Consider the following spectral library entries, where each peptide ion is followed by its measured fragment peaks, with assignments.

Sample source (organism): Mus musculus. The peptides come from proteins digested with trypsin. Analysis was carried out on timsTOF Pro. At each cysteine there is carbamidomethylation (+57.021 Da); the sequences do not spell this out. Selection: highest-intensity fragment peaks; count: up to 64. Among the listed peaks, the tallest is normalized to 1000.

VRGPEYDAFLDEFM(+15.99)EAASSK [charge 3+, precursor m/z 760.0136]
    (2281.120,1000)
    (2277.146,262)
    (2262.079,180)
    (2090.995,114)
    (2066.023,44)
    (2047.960,72)
    (2043.903,40)
    (2021.982,78)
    (2008.043,134)
    (1957.870,64) "b17"
    (1929.870,65) "a17"
    (1908.977,551)
    (1889.926,49)
    (1886.840,97) "b16"
    (1815.804,84) "b15"
    (1795.890,652)
    (1777.891,40)
    (1696.819,490)
    (1653.835,93)
    (1583.738,431)
    (1539.700,62) "b13"
    (1482.690,477)
    (1425.669,155)
    (1418.682,69)
    (1392.646,111) "b12"
    (1391.580,55)
    (1293.679,55)
    (1263.609,165) "b11"
    (1243.558,286) "y11"
    (1239.586,40)
    (1148.588,185) "b10"
    (1130.471,252) "y10"
    (1120.580,53) "a10"
    (1112.460,61) "y10-H2O"
    (1094.432,38)
    (1037.496,36)
    (1035.492,489) "b9"
    (1015.440,101) "y9"
    (1007.501,89) "a9"
    (947.484,49)
    (923.490,40)
    (888.421,553) "b8"
    (886.397,232) "y8"
    (870.378,36) "y15^2"
    (866.954,46)
    (826.916,45)
    (817.401,241)
    (816.907,35)
    (797.477,55)
    (761.713,48)
    (739.330,259) "y7"
    (702.361,46) "b6"
    (698.421,35)
    (696.433,74)
    (592.293,84) "y6"
    (583.346,92)
    (566.244,44)
    (505.243,66)
    (484.275,143)
    (463.250,43) "y5"
    (392.207,51) "y4"
    (371.193,109)
    (321.178,52) "y3"
    (272.125,47)
Match confidence: 0.99

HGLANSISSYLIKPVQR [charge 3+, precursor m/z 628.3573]
    (1883.032,1000)
    (1865.027,127)
    (1745.996,182) "y16"
    (1688.965,74) "y15"
    (1576.866,68)
    (1505.887,30)
    (1257.666,338)
    (1256.669,25) "b12"
    (1254.688,218)
    (1190.682,139) "y10"
    (1143.579,55) "b11"
    (1103.653,101) "y9"
    (1047.429,29)
    (1030.501,110) "b10"
    (1017.523,35)
    (1016.622,59) "y8"
    (1015.496,24)
    (1012.492,70) "b10-H2O"
    (994.498,26)
    (980.550,27)
    (931.488,23)
    (927.549,24)
    (883.471,66)
    (881.468,39)
    (867.431,122) "b9"
    (853.562,177) "y7"
    (849.423,180) "b9-H2O"
    (831.412,35)
    (788.449,40) "y14^2"
    (784.403,240)
    (783.399,116)
    (780.402,57) "b8"
    (765.381,23)
    (762.384,77) "b8-H2O"
    (752.923,33) "y13^2"
    (740.476,311) "y6"
    (723.452,33) "y6-NH3"
    (715.392,27)
    (693.363,75) "b7"
    (689.350,22)
    (675.357,51) "b7-H2O"
    (670.314,168)
    (647.353,22)
    (638.293,28)
    (619.798,39)
    (597.342,88)
    (580.282,134) "b6"
    (579.316,24)
    (562.274,65) "b6-H2O"
    (556.298,28)
    (555.287,50)
    (508.819,25) "y8^2"
    (499.299,346) "y4"
    (494.247,25)
    (493.252,77) "b5"
    (485.250,21)
    (482.275,33) "y4-NH3"
    (480.258,35)
    (472.192,37)
    (471.194,26)
    (443.204,44)
    (414.214,38)
    (379.210,28) "b4"
    (372.124,45)
Match confidence: 0.99